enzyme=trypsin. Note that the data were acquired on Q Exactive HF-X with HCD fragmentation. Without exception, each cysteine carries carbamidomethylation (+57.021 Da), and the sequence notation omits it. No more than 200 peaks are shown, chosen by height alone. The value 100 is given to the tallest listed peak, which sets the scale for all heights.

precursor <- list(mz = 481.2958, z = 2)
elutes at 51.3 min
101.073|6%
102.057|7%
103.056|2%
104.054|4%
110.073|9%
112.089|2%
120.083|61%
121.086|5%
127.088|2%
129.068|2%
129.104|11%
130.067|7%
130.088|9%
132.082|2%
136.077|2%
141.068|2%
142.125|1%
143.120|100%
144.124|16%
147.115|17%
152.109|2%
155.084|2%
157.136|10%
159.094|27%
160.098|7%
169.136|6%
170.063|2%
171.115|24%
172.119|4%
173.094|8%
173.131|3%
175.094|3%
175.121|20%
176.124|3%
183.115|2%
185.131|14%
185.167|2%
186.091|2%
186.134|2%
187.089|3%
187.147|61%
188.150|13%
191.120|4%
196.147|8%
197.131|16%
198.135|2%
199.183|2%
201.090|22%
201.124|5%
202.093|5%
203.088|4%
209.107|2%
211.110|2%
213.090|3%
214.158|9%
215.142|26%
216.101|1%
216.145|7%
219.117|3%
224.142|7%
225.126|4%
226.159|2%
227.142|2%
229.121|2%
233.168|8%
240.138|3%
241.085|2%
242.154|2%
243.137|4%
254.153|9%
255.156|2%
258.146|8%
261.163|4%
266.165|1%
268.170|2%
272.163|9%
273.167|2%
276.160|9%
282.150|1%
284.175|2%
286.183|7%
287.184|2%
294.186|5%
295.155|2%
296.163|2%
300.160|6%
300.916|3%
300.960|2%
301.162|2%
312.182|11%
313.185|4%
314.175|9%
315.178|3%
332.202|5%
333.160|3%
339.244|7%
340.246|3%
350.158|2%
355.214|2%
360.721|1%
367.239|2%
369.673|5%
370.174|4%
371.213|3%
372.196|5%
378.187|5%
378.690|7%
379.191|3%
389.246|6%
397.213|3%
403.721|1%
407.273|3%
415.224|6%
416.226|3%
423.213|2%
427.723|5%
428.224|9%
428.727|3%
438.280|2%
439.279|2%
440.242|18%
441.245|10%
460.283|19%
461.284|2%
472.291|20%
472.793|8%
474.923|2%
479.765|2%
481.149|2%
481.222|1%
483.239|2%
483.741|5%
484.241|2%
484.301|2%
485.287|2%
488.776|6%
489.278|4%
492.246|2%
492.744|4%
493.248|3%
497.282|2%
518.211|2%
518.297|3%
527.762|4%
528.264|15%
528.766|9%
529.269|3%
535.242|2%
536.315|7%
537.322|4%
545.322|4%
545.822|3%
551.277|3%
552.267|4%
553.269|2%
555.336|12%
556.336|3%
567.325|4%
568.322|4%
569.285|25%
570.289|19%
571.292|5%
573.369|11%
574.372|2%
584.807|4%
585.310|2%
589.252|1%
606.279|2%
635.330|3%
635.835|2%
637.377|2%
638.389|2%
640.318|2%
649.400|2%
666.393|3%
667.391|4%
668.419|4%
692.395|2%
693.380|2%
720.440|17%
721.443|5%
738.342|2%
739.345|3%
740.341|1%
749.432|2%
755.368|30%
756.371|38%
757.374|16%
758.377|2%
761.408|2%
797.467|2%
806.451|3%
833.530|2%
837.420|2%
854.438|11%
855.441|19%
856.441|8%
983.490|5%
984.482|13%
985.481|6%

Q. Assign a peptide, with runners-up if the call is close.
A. QLFLAIEK
Reliability: very strong, 99%

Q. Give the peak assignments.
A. y1+ 147.115, y2+ 276.160, y3+ 389.246, y4+ 460.283, y5+ 573.369, y6+ 720.440, y6++ 360.721, y7+ 833.530, b2+ 242.154, y1-H2O+ 129.104, y1-NH3+ 130.088, y2-H2O+ 258.146, b2-H2O+ 224.142, b2-NH3+ 225.126, b3-H2O+ 371.213, b3-NH3+ 372.196, b4-H2O+ 484.301, b4-NH3+ 485.287, b5-H2O+ 555.336, b6-H2O+ 668.419, b7-H2O+ 797.467, a1+ 101.073, a2+ 214.158, prec-H2O++ 472.291, int AIE-H2O 296.163, int AIE 314.175, int FLA 332.202, imm. E 102.057, imm. F 120.083, imm. F isotope 121.086, int AIE isotope 315.178, y4+ isotope 461.284, prec-H2O++ isotope 472.793, b5-H2O+ isotope 556.336, y5+ isotope 574.372, y6+ isotope 721.443
Apparently also in the isolation window: GLTLAEVWEQHR [z=3] - b2+ 171.115, y1+ 175.121, b3+ 272.163, y2+ 312.182, y3+ 440.242, y4+ 569.285, y5+ 755.368, y6+ 854.438, y7+ 983.490